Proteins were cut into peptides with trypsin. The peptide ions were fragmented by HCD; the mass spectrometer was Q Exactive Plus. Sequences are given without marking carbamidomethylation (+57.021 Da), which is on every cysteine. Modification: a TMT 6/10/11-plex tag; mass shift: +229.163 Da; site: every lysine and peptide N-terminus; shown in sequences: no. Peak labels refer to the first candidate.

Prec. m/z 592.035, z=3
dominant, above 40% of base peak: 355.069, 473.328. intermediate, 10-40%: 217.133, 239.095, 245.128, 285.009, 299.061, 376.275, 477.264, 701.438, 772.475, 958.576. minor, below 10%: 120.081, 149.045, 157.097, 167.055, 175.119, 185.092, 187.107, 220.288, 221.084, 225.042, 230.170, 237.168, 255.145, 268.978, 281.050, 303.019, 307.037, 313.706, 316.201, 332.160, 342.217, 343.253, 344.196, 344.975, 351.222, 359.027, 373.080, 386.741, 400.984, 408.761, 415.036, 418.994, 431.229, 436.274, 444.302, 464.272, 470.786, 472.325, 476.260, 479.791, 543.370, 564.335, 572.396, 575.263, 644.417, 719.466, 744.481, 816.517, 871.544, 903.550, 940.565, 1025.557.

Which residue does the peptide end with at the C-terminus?
Lysine [K].

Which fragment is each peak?
120.08 -> imm F, 230.17 -> tag ion, 237.17 -> y2++, 332.16 -> int SPF, 343.25 -> b1, 344.20 -> int PFV, 376.28 -> y1, 408.76 -> y5++, 431.23 -> int VSPF, 444.30 -> b2, 473.33 -> y2, 543.37 -> b3, 572.40 -> y3, 644.42 -> b4, 701.44 -> b5, 719.47 -> y4, 744.48 -> a6, 772.48 -> b6, 816.52 -> y5, 871.54 -> b7, 903.55 -> y6, 940.57 -> b8-H2O, 958.58 -> b8

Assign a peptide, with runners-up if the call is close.
ITVTGAVSPFVPK
P(correct): 0.99